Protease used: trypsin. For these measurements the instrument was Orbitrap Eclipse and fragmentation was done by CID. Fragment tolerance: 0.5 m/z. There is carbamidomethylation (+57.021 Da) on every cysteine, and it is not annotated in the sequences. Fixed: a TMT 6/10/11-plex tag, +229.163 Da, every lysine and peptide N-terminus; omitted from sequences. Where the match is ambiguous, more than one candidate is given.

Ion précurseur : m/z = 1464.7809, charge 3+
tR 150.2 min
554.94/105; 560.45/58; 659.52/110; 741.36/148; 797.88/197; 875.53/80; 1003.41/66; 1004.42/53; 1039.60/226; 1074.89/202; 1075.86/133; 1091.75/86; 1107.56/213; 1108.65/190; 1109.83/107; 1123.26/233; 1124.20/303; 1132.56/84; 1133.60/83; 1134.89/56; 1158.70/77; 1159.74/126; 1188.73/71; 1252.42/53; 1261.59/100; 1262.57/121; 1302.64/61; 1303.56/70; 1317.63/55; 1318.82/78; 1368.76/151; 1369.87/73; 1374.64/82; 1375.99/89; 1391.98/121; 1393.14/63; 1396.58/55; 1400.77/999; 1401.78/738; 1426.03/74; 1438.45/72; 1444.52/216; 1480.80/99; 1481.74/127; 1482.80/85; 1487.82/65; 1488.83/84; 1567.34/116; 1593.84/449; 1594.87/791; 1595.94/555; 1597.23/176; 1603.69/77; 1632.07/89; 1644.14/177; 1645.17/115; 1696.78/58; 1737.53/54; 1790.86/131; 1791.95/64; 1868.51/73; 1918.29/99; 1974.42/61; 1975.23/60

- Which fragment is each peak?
  560.45 y3+, 659.52 y4+, 875.53 y6+, 1003.41 y7+, 1132.56 y8+, 1261.59 y9+, 1374.64 y10+, 1487.82 y11+, 1302.64 y21++, 1594.87 y26++, 1918.29 y32++, 1107.56 b8+, 1317.63 b10+, 1480.80 b11+, 741.36 b11++, 1593.84 b12+, 797.88 b12++, 1158.70 b19++, 1444.52 b24-H2O++, 1074.89 b17++ or y17++, 1123.26 y18++ or b18++, 1004.42 y7+ 13C, 1108.65 b8+ 13C

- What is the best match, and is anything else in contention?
  LTLLHNGEPLYIPVTQEPAPM[+15.9949]TEDLLEEQSEVLAK (confidence 99%)

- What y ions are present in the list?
  y3, y4, y6, y7, y8, y9, y10, y11, y21, y26 and y32.

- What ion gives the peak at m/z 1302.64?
  Peak m/z 1302.64 -> y21++: the last 21 residues (TQEPAPMTEDLLEEQSEVLAK), charge 2+.